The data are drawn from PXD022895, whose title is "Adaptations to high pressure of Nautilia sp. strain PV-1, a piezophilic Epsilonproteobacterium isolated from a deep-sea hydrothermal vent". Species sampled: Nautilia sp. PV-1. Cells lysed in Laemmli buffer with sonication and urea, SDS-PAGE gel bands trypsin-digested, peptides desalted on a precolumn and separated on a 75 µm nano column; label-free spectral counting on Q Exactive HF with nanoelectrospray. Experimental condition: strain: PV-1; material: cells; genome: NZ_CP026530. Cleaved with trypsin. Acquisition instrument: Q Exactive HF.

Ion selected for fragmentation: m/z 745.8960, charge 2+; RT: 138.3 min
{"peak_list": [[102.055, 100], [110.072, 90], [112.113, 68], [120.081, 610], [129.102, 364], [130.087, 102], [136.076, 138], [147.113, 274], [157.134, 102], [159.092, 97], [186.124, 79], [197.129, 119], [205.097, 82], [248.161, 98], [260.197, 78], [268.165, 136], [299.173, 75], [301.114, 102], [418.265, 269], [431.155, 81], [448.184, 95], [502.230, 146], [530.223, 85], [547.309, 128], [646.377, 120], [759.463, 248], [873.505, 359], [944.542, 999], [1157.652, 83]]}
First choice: FGENVANLVEGLTK
Assignment confidence: high, 99%
Competing matches: none in contention
Calculated mass: 1489.7777 Da
Error: -0.1 ppm
Intensity explained: 80%
Cleavages seen: 11 of 13
Measured neutral mass: 1489.777 Da
Fragment assignments:
944.542	y9
120.081	imm. F
129.102	y1-H2O
873.505	y8
147.113	y1
418.265	y4
759.463	y7
547.309	y5
646.377	y6
130.087	y1-NH3
301.114	int GEN
102.055	imm. E
248.161	y2
448.184	b4
530.223	b5-NH3
1157.652	y11
205.097	b2
431.155	b4-NH3
299.173	int ANL